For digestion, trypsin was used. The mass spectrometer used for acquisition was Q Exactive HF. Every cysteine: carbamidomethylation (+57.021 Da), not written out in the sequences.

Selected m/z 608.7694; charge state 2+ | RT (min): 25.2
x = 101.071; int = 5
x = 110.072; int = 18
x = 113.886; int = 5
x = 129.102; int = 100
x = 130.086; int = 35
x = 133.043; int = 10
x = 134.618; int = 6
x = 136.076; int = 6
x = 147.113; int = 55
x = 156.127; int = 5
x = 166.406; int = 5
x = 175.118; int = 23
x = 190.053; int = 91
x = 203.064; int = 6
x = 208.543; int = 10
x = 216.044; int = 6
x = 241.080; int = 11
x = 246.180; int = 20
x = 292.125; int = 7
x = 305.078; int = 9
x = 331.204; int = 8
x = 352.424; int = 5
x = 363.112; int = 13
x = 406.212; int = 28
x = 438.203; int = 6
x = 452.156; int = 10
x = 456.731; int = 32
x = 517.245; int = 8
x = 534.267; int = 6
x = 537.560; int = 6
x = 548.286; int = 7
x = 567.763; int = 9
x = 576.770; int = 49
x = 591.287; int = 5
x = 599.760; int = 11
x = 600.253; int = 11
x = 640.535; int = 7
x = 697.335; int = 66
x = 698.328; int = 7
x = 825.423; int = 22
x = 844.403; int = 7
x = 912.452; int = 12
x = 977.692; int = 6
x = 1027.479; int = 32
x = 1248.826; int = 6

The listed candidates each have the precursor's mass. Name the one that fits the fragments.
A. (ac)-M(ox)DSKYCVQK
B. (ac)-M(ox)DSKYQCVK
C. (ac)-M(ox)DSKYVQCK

Select B ((ac)-M(ox)DSKYQCVK). The number of matched b and y ions is 9 for A, 11 for B and 9 for C.

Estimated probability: 0.99
Peak identities:
mz,ion
101.071,immonium Q
129.102,y1-H2O
130.086,y1-NH3
133.043,immonium C(cam)
136.076,immonium Y
147.113,y1
190.053,b1
203.064,int DS
241.080,b2-CH4SO
246.180,y2
292.125,int YQ
305.078,b2
406.212,y3
452.156,int YQC
456.731,y7 2+
517.245,y4-NH3
534.267,y4
576.770,precursor-CH4SO 2+
599.760,precursor-H2O 2+
600.253,precursor-NH3 2+
697.335,y5
825.423,y6
912.452,y7
1027.479,y8